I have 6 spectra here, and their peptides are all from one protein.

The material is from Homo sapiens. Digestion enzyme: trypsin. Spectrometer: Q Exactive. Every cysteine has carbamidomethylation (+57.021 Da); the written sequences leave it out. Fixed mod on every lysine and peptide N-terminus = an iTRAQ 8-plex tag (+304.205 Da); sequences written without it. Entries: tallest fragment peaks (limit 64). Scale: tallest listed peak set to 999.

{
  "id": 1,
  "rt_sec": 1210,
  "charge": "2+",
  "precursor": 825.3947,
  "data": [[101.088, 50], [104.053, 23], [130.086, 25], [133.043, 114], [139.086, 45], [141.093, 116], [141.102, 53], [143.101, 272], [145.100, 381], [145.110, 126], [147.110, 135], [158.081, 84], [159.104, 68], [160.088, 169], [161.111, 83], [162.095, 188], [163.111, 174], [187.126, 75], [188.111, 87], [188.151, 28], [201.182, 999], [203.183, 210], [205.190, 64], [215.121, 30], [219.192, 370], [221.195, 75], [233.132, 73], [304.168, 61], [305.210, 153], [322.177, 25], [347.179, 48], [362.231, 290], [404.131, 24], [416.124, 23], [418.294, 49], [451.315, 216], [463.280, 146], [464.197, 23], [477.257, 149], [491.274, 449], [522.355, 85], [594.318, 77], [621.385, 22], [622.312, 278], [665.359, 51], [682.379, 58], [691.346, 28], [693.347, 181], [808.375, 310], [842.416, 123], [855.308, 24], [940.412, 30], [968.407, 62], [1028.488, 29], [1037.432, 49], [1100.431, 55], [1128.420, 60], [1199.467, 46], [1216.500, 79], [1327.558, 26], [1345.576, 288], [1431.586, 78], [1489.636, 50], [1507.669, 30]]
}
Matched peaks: y1 451.315; y2 522.355; y3 682.379; y4 842.416; y6 1028.488; b1 362.231; b2 491.274; b3 622.312; b4 693.347; b5 808.375; b6 968.407; b7 1128.420; b8 1199.467; y3-NH3 665.359; y5-NH3 940.412; a2 463.280; a3 594.318; immonium M 104.053; immonium C(cam) 133.043; whole tag 305.210
Matches: {"GEMADCCAK": "99%"}

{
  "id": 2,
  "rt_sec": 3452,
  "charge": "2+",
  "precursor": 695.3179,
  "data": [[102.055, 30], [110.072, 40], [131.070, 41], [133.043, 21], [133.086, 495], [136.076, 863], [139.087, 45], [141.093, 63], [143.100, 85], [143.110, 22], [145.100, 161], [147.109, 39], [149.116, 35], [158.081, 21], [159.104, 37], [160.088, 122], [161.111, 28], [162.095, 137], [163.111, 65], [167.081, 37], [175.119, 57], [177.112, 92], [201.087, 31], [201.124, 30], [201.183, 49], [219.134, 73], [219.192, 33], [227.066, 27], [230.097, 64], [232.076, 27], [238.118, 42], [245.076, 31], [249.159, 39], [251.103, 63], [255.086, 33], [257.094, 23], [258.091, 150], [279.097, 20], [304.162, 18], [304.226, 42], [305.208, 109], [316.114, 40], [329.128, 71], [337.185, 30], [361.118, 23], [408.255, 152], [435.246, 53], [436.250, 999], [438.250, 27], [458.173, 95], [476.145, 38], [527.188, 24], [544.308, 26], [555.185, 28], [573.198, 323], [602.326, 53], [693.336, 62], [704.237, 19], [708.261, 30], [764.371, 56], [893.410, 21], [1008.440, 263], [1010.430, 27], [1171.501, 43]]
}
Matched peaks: y2 219.134; b1 436.250; b3 693.336; b4 764.371; b5 893.410; b6 1008.440; b7 1171.501; y2-H2O 201.124; a1 408.255; int AE 201.087; int ED-H2O 227.066; int PC-CO 230.097; int CA 232.076; int ED 245.076; int DY-CO 251.103; int PC 258.091; int DY 279.097; int AED 316.114; int PCA 329.128; int CAE 361.118; int CAED 476.145; int PCAED 573.198; immonium E 102.055; immonium C(cam) 133.043; immonium Y 136.076
Matches: {"MPCAEDYLS": "98%"}

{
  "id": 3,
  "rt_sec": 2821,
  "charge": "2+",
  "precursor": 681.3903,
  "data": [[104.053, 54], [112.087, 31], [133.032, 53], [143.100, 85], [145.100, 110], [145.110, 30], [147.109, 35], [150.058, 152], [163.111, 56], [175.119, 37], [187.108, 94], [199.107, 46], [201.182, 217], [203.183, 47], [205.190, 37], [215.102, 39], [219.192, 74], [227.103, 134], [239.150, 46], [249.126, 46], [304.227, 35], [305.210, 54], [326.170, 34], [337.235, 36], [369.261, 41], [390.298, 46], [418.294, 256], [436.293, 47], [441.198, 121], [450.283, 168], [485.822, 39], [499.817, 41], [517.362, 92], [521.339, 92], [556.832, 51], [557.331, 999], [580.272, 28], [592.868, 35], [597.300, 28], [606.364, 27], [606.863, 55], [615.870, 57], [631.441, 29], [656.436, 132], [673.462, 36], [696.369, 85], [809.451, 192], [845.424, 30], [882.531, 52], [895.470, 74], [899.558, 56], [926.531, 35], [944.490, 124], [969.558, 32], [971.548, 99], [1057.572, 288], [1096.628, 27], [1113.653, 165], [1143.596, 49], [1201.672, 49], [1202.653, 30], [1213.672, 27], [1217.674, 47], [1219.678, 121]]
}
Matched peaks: y1 150.058; y2 249.126; y7 845.424; y8 944.490; b1 418.294; b2 517.362; b3 673.462; b5 899.558; b5²⁺ 450.283; b6²⁺ 499.817; b7 1113.653; b7²⁺ 557.331; b8²⁺ 606.863; b3-NH3 656.436; b5-NH3 882.531; b7-NH3 1096.628; a1 390.298; int VD-CO 187.108; int PE-CO 199.107; int VD 215.102; int PE 227.103; int PEV 326.170; int PEVD 441.198; immonium M 104.053; immonium R-NH3 112.087; whole tag 305.210
Matches: {"LVRPEVDVM": "99%"}

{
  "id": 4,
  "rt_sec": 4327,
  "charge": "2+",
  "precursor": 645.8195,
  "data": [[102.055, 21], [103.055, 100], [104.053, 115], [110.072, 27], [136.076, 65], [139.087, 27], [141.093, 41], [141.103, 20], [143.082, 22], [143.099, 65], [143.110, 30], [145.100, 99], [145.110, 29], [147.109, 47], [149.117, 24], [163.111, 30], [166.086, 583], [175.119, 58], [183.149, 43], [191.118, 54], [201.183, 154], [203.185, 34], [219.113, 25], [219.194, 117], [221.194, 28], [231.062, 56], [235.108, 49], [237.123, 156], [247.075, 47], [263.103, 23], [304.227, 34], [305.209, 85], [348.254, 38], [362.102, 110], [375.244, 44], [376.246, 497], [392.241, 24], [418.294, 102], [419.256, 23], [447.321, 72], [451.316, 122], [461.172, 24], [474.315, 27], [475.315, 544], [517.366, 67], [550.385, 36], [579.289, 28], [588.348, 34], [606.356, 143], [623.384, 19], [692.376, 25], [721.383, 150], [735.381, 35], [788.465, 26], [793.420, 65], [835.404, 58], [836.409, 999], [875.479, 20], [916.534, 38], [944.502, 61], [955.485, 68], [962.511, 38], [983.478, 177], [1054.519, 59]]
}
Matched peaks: y1 166.086; y2 237.123; b1 376.246; b2 475.315; b3 606.356; b4 721.383; b5 836.409; b6 983.478; b7 1054.519; y2-H2O 219.113; b3-H2O 588.348; a1 348.254; a2 447.321; a6 955.485; int AA 143.082; int DD 231.062; int DF-CO 235.108; int MD 247.075; int DF 263.103; int MDD 362.102; int VMDD 461.172; immonium M 104.053; whole tag 305.209
Matches: {"AVMDDFAAF": "99%"}

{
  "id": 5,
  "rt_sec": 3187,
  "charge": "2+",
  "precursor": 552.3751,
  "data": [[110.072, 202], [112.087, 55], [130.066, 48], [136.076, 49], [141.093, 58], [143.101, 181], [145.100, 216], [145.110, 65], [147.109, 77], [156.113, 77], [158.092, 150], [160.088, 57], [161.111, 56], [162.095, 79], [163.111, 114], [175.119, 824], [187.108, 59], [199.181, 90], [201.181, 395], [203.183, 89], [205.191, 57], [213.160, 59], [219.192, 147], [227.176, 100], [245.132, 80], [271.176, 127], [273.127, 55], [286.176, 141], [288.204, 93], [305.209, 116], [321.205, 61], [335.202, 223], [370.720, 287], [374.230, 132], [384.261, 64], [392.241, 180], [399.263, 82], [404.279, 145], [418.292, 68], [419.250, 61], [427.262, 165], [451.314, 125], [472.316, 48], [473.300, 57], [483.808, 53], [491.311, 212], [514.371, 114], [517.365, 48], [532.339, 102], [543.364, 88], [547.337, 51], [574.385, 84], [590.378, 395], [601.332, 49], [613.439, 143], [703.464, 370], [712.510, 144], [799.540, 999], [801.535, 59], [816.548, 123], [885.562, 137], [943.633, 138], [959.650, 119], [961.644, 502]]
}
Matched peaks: y1 175.119; y2 288.204; y4 514.371; y5 613.439; y6 712.510; b1 392.241; b2 491.311; b3 590.378; b4 703.464; b5 816.548; y1-NH3 158.092; y2-NH3 271.176; y3-NH3 384.261; b2-H2O 473.300; parent-H2O²⁺ 543.364; immonium R-NH3 112.087
Matches: {"SVVLLLR": "99%"}

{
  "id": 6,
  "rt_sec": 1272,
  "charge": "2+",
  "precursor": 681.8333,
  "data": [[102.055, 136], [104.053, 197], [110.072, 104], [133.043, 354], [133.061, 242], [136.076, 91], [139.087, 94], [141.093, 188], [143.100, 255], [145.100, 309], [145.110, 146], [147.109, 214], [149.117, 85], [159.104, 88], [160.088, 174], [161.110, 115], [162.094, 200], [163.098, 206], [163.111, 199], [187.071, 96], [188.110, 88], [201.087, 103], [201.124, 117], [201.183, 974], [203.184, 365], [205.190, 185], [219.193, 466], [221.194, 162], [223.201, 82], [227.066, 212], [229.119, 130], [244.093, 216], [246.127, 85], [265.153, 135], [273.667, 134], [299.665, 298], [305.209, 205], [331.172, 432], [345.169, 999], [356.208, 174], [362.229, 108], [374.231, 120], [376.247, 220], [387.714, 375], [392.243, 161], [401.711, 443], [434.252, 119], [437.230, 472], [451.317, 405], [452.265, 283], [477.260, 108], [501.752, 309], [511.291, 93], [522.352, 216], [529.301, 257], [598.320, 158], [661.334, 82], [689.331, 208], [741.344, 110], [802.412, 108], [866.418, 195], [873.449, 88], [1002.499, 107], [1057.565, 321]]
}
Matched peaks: y1 133.061; b1 392.243; b2 529.301; b3 689.331; b4 802.412; b4²⁺ 401.711; b5 873.449; b5²⁺ 437.230; b6 1002.499; b6²⁺ 501.752; y2-H2O 244.093; b2-H2O 511.291; a3 661.334; immonium E 102.055; immonium H 110.072; immonium C(cam) 133.043; whole tag 305.209
Matches: {"SHCIAEVEN": "99%"}

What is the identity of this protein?
Albumin (ALB, P02768).

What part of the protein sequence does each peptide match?
GEMADCCAK (109-117), LVRPEVDVM (139-147), SHCIAEVEN (311-319), SVVLLLR (366-372), MPCAEDYLS (470-478), AVMDDFAAF (570-578).

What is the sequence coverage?
Covered: 52 of 609 residues = 9%.